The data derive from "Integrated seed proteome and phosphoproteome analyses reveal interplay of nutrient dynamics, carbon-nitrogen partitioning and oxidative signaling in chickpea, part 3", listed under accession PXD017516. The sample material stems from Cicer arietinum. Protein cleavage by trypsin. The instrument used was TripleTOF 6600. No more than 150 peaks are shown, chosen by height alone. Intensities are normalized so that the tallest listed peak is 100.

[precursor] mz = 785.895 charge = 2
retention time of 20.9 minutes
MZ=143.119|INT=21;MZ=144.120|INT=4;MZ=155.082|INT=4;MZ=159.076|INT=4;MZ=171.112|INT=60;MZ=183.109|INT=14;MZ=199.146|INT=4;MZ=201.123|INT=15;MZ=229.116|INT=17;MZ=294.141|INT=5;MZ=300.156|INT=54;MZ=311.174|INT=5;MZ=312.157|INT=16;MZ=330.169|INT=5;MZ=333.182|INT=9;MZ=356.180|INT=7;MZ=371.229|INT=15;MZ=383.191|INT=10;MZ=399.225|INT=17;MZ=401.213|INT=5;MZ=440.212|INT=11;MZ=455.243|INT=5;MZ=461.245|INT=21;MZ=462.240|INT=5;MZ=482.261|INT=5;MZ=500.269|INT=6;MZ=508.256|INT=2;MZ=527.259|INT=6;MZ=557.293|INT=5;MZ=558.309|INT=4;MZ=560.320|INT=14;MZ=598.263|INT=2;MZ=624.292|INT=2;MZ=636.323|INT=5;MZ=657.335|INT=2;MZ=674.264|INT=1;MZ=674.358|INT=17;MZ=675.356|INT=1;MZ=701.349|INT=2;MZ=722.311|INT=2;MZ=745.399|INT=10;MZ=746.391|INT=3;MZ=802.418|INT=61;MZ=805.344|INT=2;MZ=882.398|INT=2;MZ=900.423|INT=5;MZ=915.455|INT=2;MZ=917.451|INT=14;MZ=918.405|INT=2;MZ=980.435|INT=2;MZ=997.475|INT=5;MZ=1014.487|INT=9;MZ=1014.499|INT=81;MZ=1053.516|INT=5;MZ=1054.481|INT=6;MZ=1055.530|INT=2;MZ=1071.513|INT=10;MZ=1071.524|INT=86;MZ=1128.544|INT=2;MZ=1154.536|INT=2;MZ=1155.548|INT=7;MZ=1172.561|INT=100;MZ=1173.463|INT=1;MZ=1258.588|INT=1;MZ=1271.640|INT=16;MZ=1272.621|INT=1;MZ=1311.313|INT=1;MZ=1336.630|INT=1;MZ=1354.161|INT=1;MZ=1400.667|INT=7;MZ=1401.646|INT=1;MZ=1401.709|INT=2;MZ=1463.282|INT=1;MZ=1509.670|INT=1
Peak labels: 333.18 -> y3 +GTR; 461.25 -> y4 +Q; 560.32 -> y5 +V; 674.36 -> y6 +N; 745.40 -> y7 +A; 802.42 -> y8 +G; 917.45 -> y9 +D; 1014.50 -> y10 +P; 1071.51 -> y11 +G; 1172.56 -> y12 +T; 1271.64 -> y13 +V; 636.32 -> y13 2+; 1400.67 -> y14 +E; 171.11 -> b2 +AV; 300.16 -> b3 +E; 399.23 -> b4 +V; 500.27 -> b5 +T; 557.29 -> b6 +G; 657.34 -> y6-NH3; 900.42 -> y9-NH3; 997.48 -> y10-NH3; 1053.52 -> y11-H2O; 1054.48 -> y11-NH3; 527.26 -> y11-H2O 2+; 1154.54 -> y12-H2O; 1155.55 -> y12-NH3; 482.26 -> b5-H2O; 143.12 -> a2; 371.23 -> a4; 155.08 -> int(GP); 159.08 -> int(TG); 201.12 -> int(VT); 229.12 -> int(VE); 312.16 -> int(EVT-H2O); 330.17 -> int(EVT); 144.12 -> a2 isotope; 675.36 -> y6 isotope
ID: AVEVTGPDGANVQGTR
Est. probability: 99%
Chemical formula: C64H107N21O25 | Calculated mass: 1569.7747 Da | Explained intensity: 75% | Taxon: Cicer arietinum